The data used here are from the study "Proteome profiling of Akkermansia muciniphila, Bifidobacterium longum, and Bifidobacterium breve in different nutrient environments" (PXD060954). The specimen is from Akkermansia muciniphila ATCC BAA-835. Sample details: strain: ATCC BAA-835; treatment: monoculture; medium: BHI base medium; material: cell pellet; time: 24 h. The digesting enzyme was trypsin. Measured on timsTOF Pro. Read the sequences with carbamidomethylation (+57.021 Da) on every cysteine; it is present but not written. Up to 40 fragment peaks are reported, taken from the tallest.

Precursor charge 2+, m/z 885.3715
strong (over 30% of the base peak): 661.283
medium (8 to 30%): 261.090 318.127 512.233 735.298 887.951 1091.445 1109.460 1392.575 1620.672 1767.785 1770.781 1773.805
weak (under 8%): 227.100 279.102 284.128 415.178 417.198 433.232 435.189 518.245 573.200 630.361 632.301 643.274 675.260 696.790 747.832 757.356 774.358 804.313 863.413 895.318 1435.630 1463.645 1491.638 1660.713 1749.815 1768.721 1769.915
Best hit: TTDVTGCCTLPEGVEM
Estimated confidence: 99%
Modified residues: only the fixed ones | Chemical formula: C70H116N18O29S3 | Error: -1.9 ppm | Bond coverage: 11 of 15 | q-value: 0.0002 | Neutral mass: 1768.728 Da | Residues the ladder does not order: T1-D3, G6-C7, P11-E12
Peak assignments: y6 661.28, b10 1109.46, int(PEGVE) 512.23, b10-H2O 1091.45, b7 735.30, b15 1620.67, b13 1392.58, y2-H2O 261.09, b3 318.13, b5 518.25, y7 774.36, b8 895.32, y4 435.19, y2 279.10, b4 417.20, b14 1491.64, y6-H2O 643.27, a14 1463.65, int(EGVE) 415.18, int(PE) 227.10